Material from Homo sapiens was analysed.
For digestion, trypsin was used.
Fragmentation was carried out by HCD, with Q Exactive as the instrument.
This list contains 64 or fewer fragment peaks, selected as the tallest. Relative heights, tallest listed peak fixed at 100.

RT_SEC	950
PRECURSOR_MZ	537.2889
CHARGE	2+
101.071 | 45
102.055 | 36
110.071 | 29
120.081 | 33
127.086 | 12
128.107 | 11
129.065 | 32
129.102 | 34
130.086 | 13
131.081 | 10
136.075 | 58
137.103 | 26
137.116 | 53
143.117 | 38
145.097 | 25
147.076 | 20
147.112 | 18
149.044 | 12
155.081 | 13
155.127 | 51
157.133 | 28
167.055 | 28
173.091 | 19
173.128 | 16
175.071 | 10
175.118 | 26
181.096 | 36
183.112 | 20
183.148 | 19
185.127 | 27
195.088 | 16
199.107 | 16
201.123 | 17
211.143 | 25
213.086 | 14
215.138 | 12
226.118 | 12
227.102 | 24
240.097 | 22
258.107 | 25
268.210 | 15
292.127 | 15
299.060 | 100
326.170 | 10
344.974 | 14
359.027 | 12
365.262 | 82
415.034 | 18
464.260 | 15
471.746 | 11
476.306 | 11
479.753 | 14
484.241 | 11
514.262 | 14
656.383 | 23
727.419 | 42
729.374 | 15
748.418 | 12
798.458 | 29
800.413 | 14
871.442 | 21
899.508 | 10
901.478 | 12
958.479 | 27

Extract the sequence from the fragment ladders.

The 2+ precursor ion, m/z 537.2889, has neutral mass 1072.563 Da.

y series read C-terminus first; origin at water plus a proton (19.018):
y1 155.127: +136.109 = K(+8.01)
y2 268.210: +113.083 = L/I
y3 365.262: +97.052 = P
y5 656.383: +291.121 = a gap that fits Q + Y (order open)
y6 727.419: +71.036 = A
y7 798.458: +71.039 = A
y8 899.508: +101.050 = T
Subtract the last y ion from the whole peptide (MH+): 174.06 = perhaps S + S

Together the steps give <174.06>TAA<291.121>PLK(+8.01), with each open stretch written as its mass. L is written for L/I.

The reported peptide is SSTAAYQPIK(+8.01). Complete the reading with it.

SS weighs 174.064, for the gap of 174.06.
YQ weighs 291.122, for the gap of 291.121.
The peptide's calculated mass is 1072.564 Da.

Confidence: 99%
Peaks accounted for: y3 at 365.26; Imm-Y at 136.08; y1-18 at 137.12; y1 at 155.13; Imm-Q at 101.07; y6 at 727.42; y7 at 798.46; b3-18 at 258.11; y5 at 656.38; a2 at 147.08; y2 at 268.21; y8 at 899.51; b2 at 175.07